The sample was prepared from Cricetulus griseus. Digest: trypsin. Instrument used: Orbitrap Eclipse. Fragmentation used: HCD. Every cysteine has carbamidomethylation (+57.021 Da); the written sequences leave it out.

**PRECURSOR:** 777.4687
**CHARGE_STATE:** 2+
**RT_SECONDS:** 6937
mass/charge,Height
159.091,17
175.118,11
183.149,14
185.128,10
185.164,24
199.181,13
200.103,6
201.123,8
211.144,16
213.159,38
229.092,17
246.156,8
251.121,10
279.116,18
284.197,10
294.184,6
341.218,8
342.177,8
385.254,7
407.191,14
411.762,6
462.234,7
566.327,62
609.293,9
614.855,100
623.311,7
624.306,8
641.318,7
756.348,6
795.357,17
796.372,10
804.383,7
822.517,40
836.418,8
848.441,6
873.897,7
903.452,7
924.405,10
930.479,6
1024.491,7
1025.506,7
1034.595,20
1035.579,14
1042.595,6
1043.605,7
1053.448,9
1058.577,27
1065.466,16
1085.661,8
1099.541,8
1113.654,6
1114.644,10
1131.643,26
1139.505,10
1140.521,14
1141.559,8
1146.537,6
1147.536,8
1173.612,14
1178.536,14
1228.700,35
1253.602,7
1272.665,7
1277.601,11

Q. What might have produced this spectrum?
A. LVLPPPDPLNLPLR (prob. 99%)

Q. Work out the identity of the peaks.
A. 175.12 y1; 183.15 internal LP-CO; 185.16 a2; 211.14 internal LP; 213.16 b2; 341.22 internal LNL; 385.25 y3; 407.19 internal PPPD; 411.76 y7++; 566.33 y10++; 614.86 y11++; 822.52 y7; 1034.60 y9; 1131.64 y10; 1228.70 y11
Further peaks fit a co-eluting peptide: LAVVDPLFGMQPIR, charge 2, m/z 778.43; its peaks: 185.13 b2; 284.20 b3; 848.44 y7; 1058.58 y9; 1173.61 y10; 1272.67 y11